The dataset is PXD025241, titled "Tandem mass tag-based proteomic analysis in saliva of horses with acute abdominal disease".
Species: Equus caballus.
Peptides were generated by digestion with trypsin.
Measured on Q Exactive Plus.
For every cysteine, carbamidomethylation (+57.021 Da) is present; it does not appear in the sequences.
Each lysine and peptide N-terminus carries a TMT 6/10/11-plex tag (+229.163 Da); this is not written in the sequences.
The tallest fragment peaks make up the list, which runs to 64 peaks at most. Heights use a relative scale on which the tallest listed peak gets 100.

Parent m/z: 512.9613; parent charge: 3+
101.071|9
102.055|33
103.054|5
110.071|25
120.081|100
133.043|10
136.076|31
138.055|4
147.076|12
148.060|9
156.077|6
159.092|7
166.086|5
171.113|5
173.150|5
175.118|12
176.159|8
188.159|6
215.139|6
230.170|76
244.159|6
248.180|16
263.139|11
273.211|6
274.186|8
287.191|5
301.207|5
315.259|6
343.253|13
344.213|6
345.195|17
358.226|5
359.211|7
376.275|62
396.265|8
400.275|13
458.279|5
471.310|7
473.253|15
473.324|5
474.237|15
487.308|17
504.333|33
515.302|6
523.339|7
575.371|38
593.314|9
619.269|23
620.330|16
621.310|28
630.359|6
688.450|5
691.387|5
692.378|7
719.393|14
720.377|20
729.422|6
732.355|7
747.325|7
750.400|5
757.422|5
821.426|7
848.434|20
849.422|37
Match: N(deam)EFVEIAQK
Assignment confidence: highly likely
Formula: C64[13C]8H115N13[15N]2O21
Monoisotopic mass: 1535.8601 Da
Matched intensity: 55%
Bond coverage: 8 of 8
Precursor neutral mass: 1535.862 Da
Explained peaks: 376.275 [y1]; 504.333 [y2]; 575.371 [y3]; 688.450 [y4]; 345.195 [b1]; 474.237 [b2]; 621.310 [b3]; 720.377 [b4]; 849.422 [b5]; 487.308 [y2-NH3]; 244.159 [y2-NH3++]; 593.314 [a3]; 692.378 [a4]; 821.426 [a5]; 101.071 [imm. Q]; 102.055 [imm. E]; 120.081 [imm. F]; 230.170 [tag ion]